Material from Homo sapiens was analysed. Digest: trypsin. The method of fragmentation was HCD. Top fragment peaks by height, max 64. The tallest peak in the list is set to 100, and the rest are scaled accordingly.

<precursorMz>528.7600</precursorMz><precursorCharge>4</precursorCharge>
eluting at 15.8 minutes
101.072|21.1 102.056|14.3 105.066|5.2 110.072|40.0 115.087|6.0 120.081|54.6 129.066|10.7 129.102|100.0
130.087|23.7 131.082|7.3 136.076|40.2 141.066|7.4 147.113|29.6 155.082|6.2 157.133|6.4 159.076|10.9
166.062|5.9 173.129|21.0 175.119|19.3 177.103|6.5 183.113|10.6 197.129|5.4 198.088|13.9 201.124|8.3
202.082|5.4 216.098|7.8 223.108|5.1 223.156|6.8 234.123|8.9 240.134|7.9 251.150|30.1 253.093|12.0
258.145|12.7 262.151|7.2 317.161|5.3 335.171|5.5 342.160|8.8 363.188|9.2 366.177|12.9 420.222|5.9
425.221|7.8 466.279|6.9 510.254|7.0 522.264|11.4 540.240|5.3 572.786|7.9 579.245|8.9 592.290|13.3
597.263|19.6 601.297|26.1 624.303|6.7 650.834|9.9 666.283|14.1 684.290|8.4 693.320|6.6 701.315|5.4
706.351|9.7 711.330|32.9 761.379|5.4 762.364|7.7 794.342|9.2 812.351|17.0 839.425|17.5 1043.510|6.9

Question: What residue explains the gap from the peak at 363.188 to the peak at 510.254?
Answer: Peak-to-peak difference 147.066; matches phenylalanine (F), residue mass 147.068.

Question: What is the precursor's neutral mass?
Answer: Take the m/z, subtract 1.00728, multiply what remains by 4, and you get 2111.011 Da.

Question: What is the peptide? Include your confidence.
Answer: LHDSSGSQVGTGFKSNFSEK
Certainty: 0.90

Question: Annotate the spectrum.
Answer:
* 101.072 = imm(Q)
* 102.056 = imm(E)
* 110.072 = imm(H)
* 120.081 = imm(F)
* 129.102 = y1-18
* 130.087 = y1-17
* 131.082 = GT-28 internal
* 141.066 = GT-18 internal
* 147.113 = y1
* 159.076 = GT internal
* 198.088 = SQ-18 internal
* 202.082 = SN internal
* 216.098 = SQ internal
* 223.156 = a2
* 251.150 = b2
* 253.093 = HD internal
* 258.145 = y2-18
* 363.188 = y3
* 366.177 = b3
* 420.222 = y7^2
* 510.254 = y4
* 522.264 = y9^2
* 540.240 = b5
* 572.786 = y10^2
* 579.245 = b6-18
* 592.290 = y11-18^2
* 597.263 = b6
* 601.297 = y11^2
* 624.303 = y5
* 650.834 = y12^2
* 666.283 = b7-18
* 684.290 = b7
* 693.320 = y6-18
* 706.351 = y13-17^2
* 711.330 = y6
* 794.342 = b8-18
* 812.351 = b8
* 839.425 = y7
* 1043.510 = y9

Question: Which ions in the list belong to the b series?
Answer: b2, b3, b5, b6, b7 and b8.

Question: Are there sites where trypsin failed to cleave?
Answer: Number missed: 1, directly after K14.